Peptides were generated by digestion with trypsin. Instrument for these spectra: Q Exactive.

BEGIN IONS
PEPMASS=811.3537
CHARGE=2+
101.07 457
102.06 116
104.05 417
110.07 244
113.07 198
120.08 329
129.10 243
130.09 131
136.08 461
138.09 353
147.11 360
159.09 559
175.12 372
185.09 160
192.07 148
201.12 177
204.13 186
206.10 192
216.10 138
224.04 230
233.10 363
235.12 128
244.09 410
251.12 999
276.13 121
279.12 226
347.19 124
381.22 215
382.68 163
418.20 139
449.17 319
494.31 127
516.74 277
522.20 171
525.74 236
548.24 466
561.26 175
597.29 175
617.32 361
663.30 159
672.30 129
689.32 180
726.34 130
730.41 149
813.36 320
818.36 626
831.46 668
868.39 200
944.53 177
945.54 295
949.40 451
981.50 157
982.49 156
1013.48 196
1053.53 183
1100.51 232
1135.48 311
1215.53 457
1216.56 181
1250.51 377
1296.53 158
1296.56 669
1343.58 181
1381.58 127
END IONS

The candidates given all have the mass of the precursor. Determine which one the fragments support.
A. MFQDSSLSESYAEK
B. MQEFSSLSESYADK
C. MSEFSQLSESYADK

A: MFQDSSLSESYAEK. Matches among the b and y ions: 11 for A, 1 for B and 1 for C.

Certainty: 0.99
Peak identities:
- 101.07: immonium Q
- 102.06: immonium E
- 104.05: immonium M
- 120.08: immonium F
- 129.10: y1-H2O
- 130.09: y1-NH3
- 136.08: immonium Y
- 147.11: y1
- 251.12: a2
- 279.12: b2
- 347.19: y3
- 522.20: b4
- 597.29: y5
- 663.30: y12-H2O²⁺
- 672.30: y12²⁺
- 813.36: y7
- 1013.48: y9
- 1100.51: y10
- 1215.53: y11
- 1343.58: y12